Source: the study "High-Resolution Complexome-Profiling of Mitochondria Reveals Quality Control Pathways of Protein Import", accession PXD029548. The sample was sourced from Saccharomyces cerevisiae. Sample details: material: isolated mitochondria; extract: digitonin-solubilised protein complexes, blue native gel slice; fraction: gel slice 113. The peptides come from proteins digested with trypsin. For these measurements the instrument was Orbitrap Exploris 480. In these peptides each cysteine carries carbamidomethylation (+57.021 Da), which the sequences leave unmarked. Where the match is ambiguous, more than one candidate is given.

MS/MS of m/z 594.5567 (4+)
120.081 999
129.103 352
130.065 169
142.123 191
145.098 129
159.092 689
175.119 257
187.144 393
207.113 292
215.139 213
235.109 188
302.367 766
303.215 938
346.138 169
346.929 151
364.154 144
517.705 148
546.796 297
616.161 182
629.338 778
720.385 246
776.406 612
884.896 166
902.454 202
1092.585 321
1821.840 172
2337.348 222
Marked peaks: 120.081 imm F, 159.092 imm W, 175.119 y1, 187.144 a2, 207.113 SF-CO internal, 215.139 b2, 235.109 SF internal, 303.215 y2, 546.796 y9++, 629.338 y5, 720.385 y12++, 776.406 y6, 1092.585 y9
Assignment: LTWATSFESFLSTKFPNDKR (90%)
Modifications: none
Chemical formula: C110H163N27O32
Calculated monoisotopic mass: 2374.1957 Da
Precursor error: +0.8 ppm
Share of listed intensity explained: 66%
Bonds covered: 7 of 19
Protein: 2-oxoglutarate dehydrogenase, mitochondrial (KGD1, P20967)
Protein positions: 252-271
Taxon: Saccharomyces cerevisiae
Observed mass: 2374.198 Da
Residues whose order the peaks leave open: L1-T2, W3-E8, S9-L11, S12-K14, P16-D18